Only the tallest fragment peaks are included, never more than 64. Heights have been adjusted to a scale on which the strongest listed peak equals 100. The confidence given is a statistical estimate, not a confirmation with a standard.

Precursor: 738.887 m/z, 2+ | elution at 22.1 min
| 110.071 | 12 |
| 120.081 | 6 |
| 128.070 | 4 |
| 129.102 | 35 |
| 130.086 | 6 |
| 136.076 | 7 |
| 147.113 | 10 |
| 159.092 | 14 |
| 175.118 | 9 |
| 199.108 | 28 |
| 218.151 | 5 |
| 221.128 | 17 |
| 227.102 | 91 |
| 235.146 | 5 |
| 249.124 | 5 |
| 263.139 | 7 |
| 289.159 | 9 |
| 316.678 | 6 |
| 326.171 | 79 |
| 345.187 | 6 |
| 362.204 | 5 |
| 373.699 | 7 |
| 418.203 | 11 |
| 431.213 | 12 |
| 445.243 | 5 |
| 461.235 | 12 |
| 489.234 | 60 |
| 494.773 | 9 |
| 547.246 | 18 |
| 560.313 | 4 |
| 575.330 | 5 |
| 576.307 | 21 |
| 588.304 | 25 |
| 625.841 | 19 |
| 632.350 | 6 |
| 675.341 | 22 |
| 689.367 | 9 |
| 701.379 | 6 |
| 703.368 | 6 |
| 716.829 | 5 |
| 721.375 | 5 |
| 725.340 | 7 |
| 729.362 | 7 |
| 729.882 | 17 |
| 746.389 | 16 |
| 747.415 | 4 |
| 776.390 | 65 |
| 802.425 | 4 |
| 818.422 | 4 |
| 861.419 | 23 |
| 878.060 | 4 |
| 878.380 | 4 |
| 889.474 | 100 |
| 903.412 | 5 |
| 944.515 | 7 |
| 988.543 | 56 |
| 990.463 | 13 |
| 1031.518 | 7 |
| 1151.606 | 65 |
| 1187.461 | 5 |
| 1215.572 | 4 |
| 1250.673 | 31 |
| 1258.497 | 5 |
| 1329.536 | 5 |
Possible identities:
1. [Delta:H(2)C(2)]-AEVYVLTKEEGGR (fair)
Fragment annotation:
| 110.071 | 12 | none
| 120.081 | 6 | none
| 128.070 | 4 | none
| 129.102 | 35 | none
| 130.086 | 6 | none
| 136.076 | 7 | Imm-Y
| 147.113 | 10 | none
| 159.092 | 14 | none
| 175.118 | 9 | y1
| 199.108 | 28 | a2
| 218.151 | 5 | none
| 221.128 | 17 | none
| 227.102 | 91 | b2
| 235.146 | 5 | internal VY-CO
| 249.124 | 5 | none
| 263.139 | 7 | internal VY
| 289.159 | 9 | y3
| 316.678 | 6 | none
| 326.171 | 79 | b3
| 345.187 | 6 | none
| 362.204 | 5 | none
| 373.699 | 7 | none
| 418.203 | 11 | y4
| 431.213 | 12 | none
| 445.243 | 5 | y8^2+
| 461.235 | 12 | none
| 489.234 | 60 | b4
| 494.773 | 9 | y9^2+
| 547.246 | 18 | y5
| 560.313 | 4 | none
| 575.330 | 5 | none
| 576.307 | 21 | y10^2+
| 588.304 | 25 | b5
| 625.841 | 19 | y11^2+
| 632.350 | 6 | none
| 675.341 | 22 | y6
| 689.367 | 9 | none
| 701.379 | 6 | b6
| 703.368 | 6 | none
| 716.829 | 5 | none
| 721.375 | 5 | none
| 725.340 | 7 | none
| 729.362 | 7 | none
| 729.882 | 17 | prec-H2O^2+
| 746.389 | 16 | none
| 747.415 | 4 | none
| 776.390 | 65 | y7
| 802.425 | 4 | b7
| 818.422 | 4 | none
| 861.419 | 23 | none
| 878.060 | 4 | none
| 878.380 | 4 | none
| 889.474 | 100 | y8
| 903.412 | 5 | none
| 944.515 | 7 | none
| 988.543 | 56 | y9
| 990.463 | 13 | none
| 1031.518 | 7 | none
| 1151.606 | 65 | y10
| 1187.461 | 5 | none
| 1215.572 | 4 | none
| 1250.673 | 31 | y11
| 1258.497 | 5 | none
| 1329.536 | 5 | none

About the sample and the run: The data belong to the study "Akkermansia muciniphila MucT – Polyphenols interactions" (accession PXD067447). Taxonomy: Akkermansia muciniphila ATCC BAA-835. Protease used: trypsin. The measurements used Orbitrap Exploris 480 as the mass spectrometer and HCD for fragmentation.